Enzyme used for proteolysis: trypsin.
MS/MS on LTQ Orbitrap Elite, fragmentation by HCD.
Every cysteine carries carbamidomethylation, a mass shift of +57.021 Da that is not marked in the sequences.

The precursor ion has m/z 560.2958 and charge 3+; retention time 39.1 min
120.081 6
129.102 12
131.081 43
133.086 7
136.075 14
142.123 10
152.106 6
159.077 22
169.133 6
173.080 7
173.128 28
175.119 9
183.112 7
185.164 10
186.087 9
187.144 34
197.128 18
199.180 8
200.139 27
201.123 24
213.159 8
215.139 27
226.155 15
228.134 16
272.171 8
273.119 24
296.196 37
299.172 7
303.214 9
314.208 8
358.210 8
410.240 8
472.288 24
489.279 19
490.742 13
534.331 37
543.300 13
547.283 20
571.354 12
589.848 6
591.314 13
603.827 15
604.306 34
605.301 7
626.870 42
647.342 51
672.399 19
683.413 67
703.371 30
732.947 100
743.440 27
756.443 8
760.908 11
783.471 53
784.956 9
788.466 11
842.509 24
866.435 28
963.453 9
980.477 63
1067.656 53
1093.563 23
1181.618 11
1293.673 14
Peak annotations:
  175.119 y1+ +R
  303.214 y2+ +K
  489.279 y4+ +GE
  604.306 y5+ +D
  703.371 y6+ +V
  866.435 y7+ +Y
  980.477 y8+ +N
  490.742 y8++
  1093.563 y9+ +I
  547.283 y9++
  603.827 y10++ +L
  1293.673 y11+ +S
  647.342 y11++
  760.908 y13++ +NI
  159.077 b2+ +SA
  273.119 b3+ +N
  963.453 y8-NH3+
  131.081 a2+
  296.196 internal ISL-H2O
  299.172 internal ANI
  314.208 internal ISL
  136.075 imm Y
Leading candidate: SANISLINYVDGEKR
P(correct): 99%
Mods: none
Calculated mass: 1677.8686 Da
Mass error: -1.8 ppm
Share of listed intensity explained: 37%
Cleavages seen: 12 of 14
Measured neutral mass: 1677.866 Da
Order not fixed by the main ion series: S1-A2, G12-E13